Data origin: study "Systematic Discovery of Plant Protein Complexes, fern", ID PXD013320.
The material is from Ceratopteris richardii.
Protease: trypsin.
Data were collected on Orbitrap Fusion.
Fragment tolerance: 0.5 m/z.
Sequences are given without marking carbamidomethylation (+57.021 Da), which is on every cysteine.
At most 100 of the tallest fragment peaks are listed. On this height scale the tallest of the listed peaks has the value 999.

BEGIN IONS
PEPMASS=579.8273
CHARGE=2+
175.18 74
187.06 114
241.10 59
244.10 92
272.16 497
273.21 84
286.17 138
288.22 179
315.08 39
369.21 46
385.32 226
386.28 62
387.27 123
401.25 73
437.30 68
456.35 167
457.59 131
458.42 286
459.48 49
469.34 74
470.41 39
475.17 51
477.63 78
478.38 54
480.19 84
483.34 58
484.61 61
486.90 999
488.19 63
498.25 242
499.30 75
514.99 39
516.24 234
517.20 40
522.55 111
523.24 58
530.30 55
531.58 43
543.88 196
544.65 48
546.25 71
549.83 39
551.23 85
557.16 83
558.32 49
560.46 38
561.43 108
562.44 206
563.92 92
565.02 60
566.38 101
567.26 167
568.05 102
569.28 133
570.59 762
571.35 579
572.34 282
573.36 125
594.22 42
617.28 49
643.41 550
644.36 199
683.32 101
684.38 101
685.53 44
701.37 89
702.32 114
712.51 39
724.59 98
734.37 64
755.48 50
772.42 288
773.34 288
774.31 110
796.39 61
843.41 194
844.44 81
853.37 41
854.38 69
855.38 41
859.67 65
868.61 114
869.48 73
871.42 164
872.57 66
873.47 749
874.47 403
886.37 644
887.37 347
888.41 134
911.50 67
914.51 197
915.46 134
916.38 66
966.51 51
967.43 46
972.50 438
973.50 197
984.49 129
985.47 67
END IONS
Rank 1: SVVTEANGLLR (99%)
Theoretical neutral mass: 1157.6404 Da; Mass error: -0.3 ppm; Share of listed intensity explained: 52%; Cleavages seen: 9 of 10; Taxon: Ceratopteris richardii; Precursor neutral mass: 1157.640 Da
Peak annotations:
175.18 → y1
187.06 → b2
286.17 → b3
288.22 → y2
369.21 → b4-18
387.27 → b4
401.25 → y3
458.42 → y4
459.48 → y4 M+1
486.90 → y9^2+
498.25 → b5-18
499.30 → b5-18 M+1
516.24 → b5
517.20 → b5 M+1
569.28 → b6-18
570.59 → prec-18^2+
572.34 → y5
573.36 → y5 M+1
643.41 → y6
644.36 → y6 M+1
683.32 → b7-18
701.37 → b7
755.48 → y7-17
772.42 → y7
843.41 → a9
853.37 → b9-18
854.38 → b9-17
871.42 → b9
872.57 → b9 M+1
873.47 → y8
874.47 → y8 M+1
966.51 → b10-18
972.50 → y9
973.50 → y9 M+1
984.49 → b10
985.47 → b10 M+1